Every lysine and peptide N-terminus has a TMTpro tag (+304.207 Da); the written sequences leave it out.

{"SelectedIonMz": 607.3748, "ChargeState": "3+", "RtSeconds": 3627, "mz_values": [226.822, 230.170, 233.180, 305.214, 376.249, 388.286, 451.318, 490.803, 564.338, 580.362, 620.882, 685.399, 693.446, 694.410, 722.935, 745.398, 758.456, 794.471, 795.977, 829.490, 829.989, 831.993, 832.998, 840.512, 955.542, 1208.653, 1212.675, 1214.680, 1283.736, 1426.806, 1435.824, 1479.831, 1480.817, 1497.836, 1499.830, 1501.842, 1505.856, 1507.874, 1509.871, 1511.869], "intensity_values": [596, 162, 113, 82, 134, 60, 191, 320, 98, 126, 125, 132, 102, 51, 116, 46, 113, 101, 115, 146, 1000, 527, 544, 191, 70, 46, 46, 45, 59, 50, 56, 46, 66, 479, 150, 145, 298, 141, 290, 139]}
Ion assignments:
305.214	cleaved tag
376.249	b1+
451.318	y1+
490.803	b4++
564.338	b5++
580.362	y2+
620.882	b6++
685.399	b7++
693.446	y3+
722.935	y7++
840.512	y4+
955.542	y5+
Matches: {"AGKDFLEK": 0.99}
Modified residues: only the fixed ones
Chemical formula: C65[13C]21H141N13[15N]6O22
Calculated monoisotopic mass: 1819.1025 Da
Protein: Peptidyl-prolyl cis-trans isomerase (fkpA, Q6MK44)
Residues: 101-108

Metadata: organism=Bdellovibrio bacteriovorus HD100. The sample: strain: HD100 and K-12 MG1655; material: cell pellet; genotype: wild type; medium: Ca/HEPES buffer. The sample was digested using trypsin. MS used: Orbitrap Fusion Lumos.